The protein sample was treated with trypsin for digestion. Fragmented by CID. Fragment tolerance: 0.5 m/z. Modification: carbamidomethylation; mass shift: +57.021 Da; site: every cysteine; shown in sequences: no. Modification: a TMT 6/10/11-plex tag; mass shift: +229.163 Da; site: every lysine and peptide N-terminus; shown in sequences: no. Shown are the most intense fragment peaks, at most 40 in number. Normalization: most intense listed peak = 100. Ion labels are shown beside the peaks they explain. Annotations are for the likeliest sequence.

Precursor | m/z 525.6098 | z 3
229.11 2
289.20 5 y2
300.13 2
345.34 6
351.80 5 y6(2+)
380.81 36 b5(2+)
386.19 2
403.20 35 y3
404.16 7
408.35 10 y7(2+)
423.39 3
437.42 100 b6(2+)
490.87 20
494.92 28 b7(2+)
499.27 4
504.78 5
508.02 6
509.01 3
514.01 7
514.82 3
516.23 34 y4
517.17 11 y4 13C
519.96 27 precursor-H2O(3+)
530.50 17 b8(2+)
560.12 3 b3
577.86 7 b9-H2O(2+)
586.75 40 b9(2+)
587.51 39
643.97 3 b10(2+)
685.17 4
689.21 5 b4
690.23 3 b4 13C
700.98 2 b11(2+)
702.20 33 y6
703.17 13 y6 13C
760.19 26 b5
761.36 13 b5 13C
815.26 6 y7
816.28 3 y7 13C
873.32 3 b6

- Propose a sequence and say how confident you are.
  AMQEAIDAINNR
ID confidence: 99%

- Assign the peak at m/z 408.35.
  At m/z 408.35 the ion is y7(2+), which denotes the last 7 residues (IDAINNR), charge 2+.

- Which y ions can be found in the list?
  y2, y3, y4, y6 and y7.

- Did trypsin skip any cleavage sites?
  None present.